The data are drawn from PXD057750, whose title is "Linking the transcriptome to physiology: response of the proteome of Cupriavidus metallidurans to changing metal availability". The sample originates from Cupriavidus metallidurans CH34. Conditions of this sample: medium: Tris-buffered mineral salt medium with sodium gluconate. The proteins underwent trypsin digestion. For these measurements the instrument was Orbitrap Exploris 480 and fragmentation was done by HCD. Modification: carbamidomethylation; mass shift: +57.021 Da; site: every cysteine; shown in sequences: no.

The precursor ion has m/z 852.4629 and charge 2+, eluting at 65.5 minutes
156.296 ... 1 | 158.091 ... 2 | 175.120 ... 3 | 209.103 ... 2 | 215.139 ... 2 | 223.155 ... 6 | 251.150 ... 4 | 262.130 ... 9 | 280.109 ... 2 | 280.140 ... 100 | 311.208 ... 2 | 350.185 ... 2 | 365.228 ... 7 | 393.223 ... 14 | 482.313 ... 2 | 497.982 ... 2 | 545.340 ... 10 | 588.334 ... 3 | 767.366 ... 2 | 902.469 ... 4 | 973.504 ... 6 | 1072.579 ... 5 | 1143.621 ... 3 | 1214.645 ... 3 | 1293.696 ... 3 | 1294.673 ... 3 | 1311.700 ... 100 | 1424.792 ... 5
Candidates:
1. AAHIPAAVAGGQDSIGLR (almost certain, 99%)
Formula: C73H122N24O23 | Precursor error: -0.1 ppm | Matched intensity: 95% | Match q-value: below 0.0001 | Taxon: Cupriavidus metallidurans | Neutral mass: 1702.911 Da | Residues the ladder does not order: A1-H3, G10-D13, S14-L17
Explained peaks:
- y1, 175.12
- y5, 545.34
- y9, 902.47
- y10, 973.50
- y11, 1072.58
- y12, 1143.62
- y13, 1214.65
- y14, 1311.70
- y15, 1424.79
- b3, 280.14
- b4, 393.22
- y1-NH3, 158.09
- y14-H2O, 1293.70
- y14-NH3, 1294.67
- b3-H2O, 262.13
- a4, 365.23
- int AH, 209.10
- int HI-CO, 223.16
- int HI, 251.15